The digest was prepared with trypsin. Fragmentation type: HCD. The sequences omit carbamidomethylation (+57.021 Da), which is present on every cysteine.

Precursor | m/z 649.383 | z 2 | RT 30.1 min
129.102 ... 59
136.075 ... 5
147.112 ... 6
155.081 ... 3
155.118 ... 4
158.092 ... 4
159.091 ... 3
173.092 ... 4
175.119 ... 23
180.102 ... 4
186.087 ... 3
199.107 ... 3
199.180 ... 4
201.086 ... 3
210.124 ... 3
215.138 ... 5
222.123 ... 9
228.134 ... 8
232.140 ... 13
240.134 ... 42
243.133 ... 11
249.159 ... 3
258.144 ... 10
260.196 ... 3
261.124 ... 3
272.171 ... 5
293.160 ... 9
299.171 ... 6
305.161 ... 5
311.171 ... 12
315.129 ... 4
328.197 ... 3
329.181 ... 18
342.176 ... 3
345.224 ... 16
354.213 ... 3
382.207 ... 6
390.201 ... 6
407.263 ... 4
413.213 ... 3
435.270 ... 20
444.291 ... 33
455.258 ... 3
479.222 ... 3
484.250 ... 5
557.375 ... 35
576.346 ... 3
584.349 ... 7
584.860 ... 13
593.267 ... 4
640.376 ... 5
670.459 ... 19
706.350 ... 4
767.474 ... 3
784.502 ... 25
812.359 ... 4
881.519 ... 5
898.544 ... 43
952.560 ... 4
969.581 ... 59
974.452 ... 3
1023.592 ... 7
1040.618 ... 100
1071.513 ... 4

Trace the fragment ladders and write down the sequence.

For the precursor at m/z 649.383 in charge state 2+, the neutral mass is 1296.751 Da.

y series, read from the C-terminus, beginning at water plus a proton (19.018):
y1 175.119: +156.101 = R
y2 232.140: +57.021 = G
y3 345.224: +113.084 = L/I
y4 444.291: +99.067 = V
y5 557.375: +113.084 = L/I
y6 670.459: +113.084 = L/I
y7 784.502: +114.043 = N
y8 898.544: +114.042 = N
y9 969.581: +71.037 = A
y10 1040.618: +71.037 = A
Taking the last y ion from MH+ leaves 257.14 = a gap consistent with E + K, or R + T

b ions in order from the N-terminus, measured from a proton (1.007):
b2 258.144: +257.137 = a gap consistent with E + K, or R + T
b3 329.181: +71.037 = A

So far the sequence reads <gap 257.137>AANNLLVLGR, with masses in place of the unread parts. I and L are not distinguished.

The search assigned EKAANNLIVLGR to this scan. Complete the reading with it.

EK weighs 257.138, for the gap of 257.137.
The peptide's calculated mass is 1296.751 Da.

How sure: 0.99
What each peak is:
175.119: y1
232.140: y2
345.224: y3
444.291: y4
557.375: y5
670.459: y6
784.502: y7
898.544: y8
969.581: y9
1040.618: y10
584.860: y11++
258.144: b2
329.181: b3
158.092: y1-NH3
328.197: y3-NH3
767.474: y7-NH3
881.519: y8-NH3
952.560: y9-NH3
1023.592: y10-NH3
576.346: y11-NH3++
240.134: b2-H2O
311.171: b3-H2O
382.207: b4-H2O
640.376: precursor-H2O++
186.087: AN internal
228.134: NL internal
342.176: NNL internal
413.213: ANNL internal
455.258: NNLI internal